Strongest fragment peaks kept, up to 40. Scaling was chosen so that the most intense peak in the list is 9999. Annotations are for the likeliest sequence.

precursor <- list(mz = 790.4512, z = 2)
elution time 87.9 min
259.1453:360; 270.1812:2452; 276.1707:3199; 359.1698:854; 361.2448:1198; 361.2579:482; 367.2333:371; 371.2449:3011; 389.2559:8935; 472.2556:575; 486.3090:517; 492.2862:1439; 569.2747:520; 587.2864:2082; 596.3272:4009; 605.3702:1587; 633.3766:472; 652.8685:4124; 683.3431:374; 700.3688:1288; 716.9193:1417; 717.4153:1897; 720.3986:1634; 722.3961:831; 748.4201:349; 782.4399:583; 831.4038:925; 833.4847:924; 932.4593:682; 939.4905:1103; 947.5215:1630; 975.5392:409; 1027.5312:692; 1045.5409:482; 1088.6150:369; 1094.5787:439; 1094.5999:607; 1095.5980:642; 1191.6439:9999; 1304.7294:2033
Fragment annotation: 259.15 is b_2-NH3, 276.17 is b_2, 359.17 is int. PFN, 361.24 is y_3, 361.26 is a_3, 371.24 is b_3-H2O, 389.26 is b_3, 472.26 is int. LPFN, 486.31 is b_4, 492.29 is y_4, 587.29 is int. PFNID, 596.33 is y_10^2+, 605.37 is y_5, 633.38 is b_5, 652.87 is y_11^2+, 700.37 is int. PFNIDI, 716.92 is y_12^2+, 717.42 is y_12^2+ isotope, 720.40 is y_6, 833.48 is y_7, 947.52 is y_8, 975.54 is b_8, 1088.62 is b_9, 1094.60 is y_9, 1095.60 is y_9 isotope, 1191.64 is y_10, 1304.73 is y_11
Match: FKLPFNIDIMTLK, probability 0.99
Calculated monoisotopic mass: 1578.8844 Da | Precursor mass error: +2.2 ppm | Matched intensity: 85% | Bonds covered: 10 of 12 | Peptide ends: one end was not made by the enzyme | Order not shown by the fragments: T11-K13

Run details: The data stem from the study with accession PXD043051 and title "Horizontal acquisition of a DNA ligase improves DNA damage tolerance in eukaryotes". Sample species: Adineta vaga. Conditions of this sample: material: whole animal soluble protein extract. Proteolysis: trypsin. The mass spectrometer used for acquisition was timsTOF Pro.